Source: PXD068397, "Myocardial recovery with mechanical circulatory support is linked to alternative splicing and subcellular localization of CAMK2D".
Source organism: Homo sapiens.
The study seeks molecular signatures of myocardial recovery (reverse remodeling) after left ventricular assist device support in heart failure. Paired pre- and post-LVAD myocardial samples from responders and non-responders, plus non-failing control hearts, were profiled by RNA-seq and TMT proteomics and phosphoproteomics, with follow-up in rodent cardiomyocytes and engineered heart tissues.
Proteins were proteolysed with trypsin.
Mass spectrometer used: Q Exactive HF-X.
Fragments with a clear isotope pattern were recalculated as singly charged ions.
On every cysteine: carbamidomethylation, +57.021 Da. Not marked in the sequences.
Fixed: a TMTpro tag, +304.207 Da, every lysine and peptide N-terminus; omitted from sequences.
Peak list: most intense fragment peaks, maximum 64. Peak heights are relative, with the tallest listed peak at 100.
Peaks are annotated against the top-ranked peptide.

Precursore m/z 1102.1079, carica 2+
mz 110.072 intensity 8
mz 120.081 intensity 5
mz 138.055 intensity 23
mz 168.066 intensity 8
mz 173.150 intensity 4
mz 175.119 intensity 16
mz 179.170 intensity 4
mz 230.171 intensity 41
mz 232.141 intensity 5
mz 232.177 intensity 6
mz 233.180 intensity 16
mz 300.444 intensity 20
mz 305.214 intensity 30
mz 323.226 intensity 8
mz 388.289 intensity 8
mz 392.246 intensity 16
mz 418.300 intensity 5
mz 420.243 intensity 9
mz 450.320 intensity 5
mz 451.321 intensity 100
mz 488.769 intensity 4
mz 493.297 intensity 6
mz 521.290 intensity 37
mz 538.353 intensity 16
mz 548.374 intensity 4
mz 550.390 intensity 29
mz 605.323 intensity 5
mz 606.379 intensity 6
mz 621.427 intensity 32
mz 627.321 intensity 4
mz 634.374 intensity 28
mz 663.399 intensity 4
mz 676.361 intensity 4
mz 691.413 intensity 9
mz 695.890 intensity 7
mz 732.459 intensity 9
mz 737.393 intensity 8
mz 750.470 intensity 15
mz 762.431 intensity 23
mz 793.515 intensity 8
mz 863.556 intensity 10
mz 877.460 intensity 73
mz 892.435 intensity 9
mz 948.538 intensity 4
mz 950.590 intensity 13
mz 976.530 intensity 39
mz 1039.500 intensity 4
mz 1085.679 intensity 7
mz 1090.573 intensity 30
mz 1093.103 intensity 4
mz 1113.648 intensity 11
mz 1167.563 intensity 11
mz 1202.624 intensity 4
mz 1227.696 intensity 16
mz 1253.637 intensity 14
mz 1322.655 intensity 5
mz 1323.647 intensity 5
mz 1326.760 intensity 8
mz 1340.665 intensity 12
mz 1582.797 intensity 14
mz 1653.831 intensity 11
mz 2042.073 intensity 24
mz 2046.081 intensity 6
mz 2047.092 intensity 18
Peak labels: 305.214 (cleaved tag); 392.246 (b_1); 451.321 (y_1); 493.297 (a_2); 521.290 (b_2); 550.390 (y_2); 606.379 (a_3); 621.427 (y_3); 634.374 (b_3); 732.459 (y_4-H2O); 750.470 (y_4); 762.431 (b_4); 863.556 (y_5); 877.460 (b_5); 948.538 (a_6); 950.590 (y_6); 976.530 (b_6); 1090.573 (b_7); 1093.103 (p-H2O^2); 1113.648 (y_7); 1227.696 (y_8); 1253.637 (b_8); 1322.655 (b_9-H2O); 1323.647 (b_9-NH3); 1326.760 (y_9); 1340.665 (b_9); 1582.797 (b_11); 1653.831 (b_12)
Match: SEIQDVNYSLEAVK, 99%
Mods: only the fixed ones; Error: -0.8 ppm; Backbone bonds with an ion: 13 of 13; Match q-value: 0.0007; Organism: Homo sapiens; Order taken from the database: none